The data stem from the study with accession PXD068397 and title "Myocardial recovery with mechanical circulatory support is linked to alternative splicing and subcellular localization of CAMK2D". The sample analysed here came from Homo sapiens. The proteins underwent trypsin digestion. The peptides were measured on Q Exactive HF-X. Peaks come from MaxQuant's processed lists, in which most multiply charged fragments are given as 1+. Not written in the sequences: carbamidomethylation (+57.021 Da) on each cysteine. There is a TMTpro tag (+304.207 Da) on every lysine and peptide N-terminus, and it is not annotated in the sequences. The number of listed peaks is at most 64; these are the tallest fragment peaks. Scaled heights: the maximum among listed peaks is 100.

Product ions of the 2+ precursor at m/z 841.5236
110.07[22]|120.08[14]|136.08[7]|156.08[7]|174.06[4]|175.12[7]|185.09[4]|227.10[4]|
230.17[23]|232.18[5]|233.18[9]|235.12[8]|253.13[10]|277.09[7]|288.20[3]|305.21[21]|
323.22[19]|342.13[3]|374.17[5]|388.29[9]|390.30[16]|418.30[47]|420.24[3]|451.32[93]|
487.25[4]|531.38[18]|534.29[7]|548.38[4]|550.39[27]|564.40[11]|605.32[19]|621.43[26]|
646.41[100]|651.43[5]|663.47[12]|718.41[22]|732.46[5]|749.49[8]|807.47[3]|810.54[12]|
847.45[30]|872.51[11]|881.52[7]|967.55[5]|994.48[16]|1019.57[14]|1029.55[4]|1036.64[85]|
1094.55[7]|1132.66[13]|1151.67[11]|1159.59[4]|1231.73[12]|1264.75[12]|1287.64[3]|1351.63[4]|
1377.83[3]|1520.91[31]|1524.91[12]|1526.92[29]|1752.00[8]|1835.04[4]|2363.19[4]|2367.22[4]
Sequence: IIDPEFIVK [0.99]
Elemental formula: C68[13C]14H134N12[15N]4O20
Calculated mass: 1681.0311 Da
Matched intensity: 55%
Bonds covered: 7 of 8
Source protein: Vitrin (VIT, Q6UXI7)
Organism: Homo sapiens
Order not fixed by the main ion series: P4-E5
Peak identities:
ion	m/z
imm(F)	120.08
int. PE	227.10
cleaved tag	305.21
int. DPE	342.13
int. PEF	374.17
a1	390.30
b1	418.30
y1	451.32
int. PEFI	487.25
b2	531.38
y2	550.39
b3	646.41
y3	663.47
y4	810.54
b5	872.51
b6	1019.57
y6	1036.64
b7	1132.66
y7	1151.67
b8	1231.73
y8	1264.75